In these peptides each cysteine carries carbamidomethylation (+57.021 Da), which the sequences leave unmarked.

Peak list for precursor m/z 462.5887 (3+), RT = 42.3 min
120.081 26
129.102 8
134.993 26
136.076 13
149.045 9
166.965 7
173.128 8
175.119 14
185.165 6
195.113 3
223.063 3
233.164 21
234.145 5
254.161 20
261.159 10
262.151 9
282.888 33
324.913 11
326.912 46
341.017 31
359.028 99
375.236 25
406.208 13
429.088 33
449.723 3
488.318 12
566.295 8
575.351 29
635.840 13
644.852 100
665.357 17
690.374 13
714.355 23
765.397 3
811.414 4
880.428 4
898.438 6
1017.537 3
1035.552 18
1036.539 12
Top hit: PPRPTFDSLLSR
Estimated probability: 99%
Alternatives: none
Theoretical neutral mass: 1384.7463 Da; Intensity explained: 41%; Precursor neutral mass: 1384.744 Da; Residues the ladder does not order: P4-F6
Assigned peaks:
  644.852 y11^2
  575.351 y5
  120.081 immonium F
  375.236 y3
  714.355 int PRPTFD
  1035.552 y9
  175.119 y1
  406.208 b7^2
  690.374 y6
  488.318 y4
  262.151 y2
  898.438 b8
  811.414 b7
  880.428 b8-18
  449.723 b8^2
  195.113 b2
  1017.537 y9-18

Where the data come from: Organism(s): Homo sapiens. Method used for fragmentation: HCD.